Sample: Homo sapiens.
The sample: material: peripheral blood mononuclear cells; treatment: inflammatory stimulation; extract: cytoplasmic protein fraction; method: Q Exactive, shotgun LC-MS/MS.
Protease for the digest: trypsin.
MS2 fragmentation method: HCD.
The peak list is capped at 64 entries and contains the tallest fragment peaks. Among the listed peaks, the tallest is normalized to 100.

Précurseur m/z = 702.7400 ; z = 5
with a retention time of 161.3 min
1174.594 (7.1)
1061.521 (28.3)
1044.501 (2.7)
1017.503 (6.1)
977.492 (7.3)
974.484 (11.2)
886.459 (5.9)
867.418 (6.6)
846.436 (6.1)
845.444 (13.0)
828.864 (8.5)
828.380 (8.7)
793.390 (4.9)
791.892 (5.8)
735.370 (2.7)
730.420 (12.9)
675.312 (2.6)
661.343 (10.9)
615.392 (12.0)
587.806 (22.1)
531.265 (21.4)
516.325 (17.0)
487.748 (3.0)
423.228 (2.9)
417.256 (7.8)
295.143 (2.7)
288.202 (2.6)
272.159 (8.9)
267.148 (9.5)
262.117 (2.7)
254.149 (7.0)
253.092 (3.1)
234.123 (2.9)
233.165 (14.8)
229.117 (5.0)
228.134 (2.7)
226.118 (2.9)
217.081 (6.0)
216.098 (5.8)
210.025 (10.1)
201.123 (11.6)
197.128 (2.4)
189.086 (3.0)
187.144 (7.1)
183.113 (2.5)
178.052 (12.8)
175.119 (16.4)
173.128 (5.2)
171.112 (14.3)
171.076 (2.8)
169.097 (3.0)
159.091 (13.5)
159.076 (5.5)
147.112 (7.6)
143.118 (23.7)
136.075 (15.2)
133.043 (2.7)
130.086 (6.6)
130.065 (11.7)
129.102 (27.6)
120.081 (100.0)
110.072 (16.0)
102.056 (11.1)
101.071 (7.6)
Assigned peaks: imm F at 120.081, y9 at 1061.521, a2 at 143.118, y10^2 at 587.806, y9^2 at 531.265, y4 at 516.325, y1 at 175.119, imm H at 110.072, b2 at 171.112, imm W at 159.091, y7 at 845.444, y6 at 730.420, y5 at 615.392, int VT at 201.123, y8 at 974.484, imm E at 102.056, y11^2 at 661.343, int FF-CO at 267.148, b3 at 272.159, b14^2 at 828.380, y3 at 417.256, imm Q at 101.071, y10 at 1174.594, b3-H2O at 254.149, b8 at 867.418, int DT at 217.081, y13^2 at 791.892, int TN at 216.098, int GT at 159.076, int VT-CO at 173.128, int DL at 229.117, int HD at 253.092, int DT-CO at 189.086, y8^2 at 487.748, int NF-CO at 234.123, y7^2 at 423.228, int FF at 295.143, imm C(cam) at 133.043, int NF at 262.117, y9-NH3 at 1044.501, int VT-H2O at 183.113
Peptide matches:
1. AVTIHDTEKC[Carbamidomethyl]QAWDLGTNFFLSEDDVVNKR at M+1 | tentative
2. AVTIHDTEKC[Carbamidomethyl]Q[Deamidated]AWDLGTNFFLSEDDVVNKR | doubtful
3. AVTIHDTEKC[Carbamidomethyl]QAWDLGTN[Deamidated]FFLSEDDVVNKR | doubtful
Source protein: Ubiquitin-like modifier-activating enzyme 6 (UBA6, A0AVT1)
Taxon: Homo sapiens
Observed mass: 3508.664 Da (M+1 peak)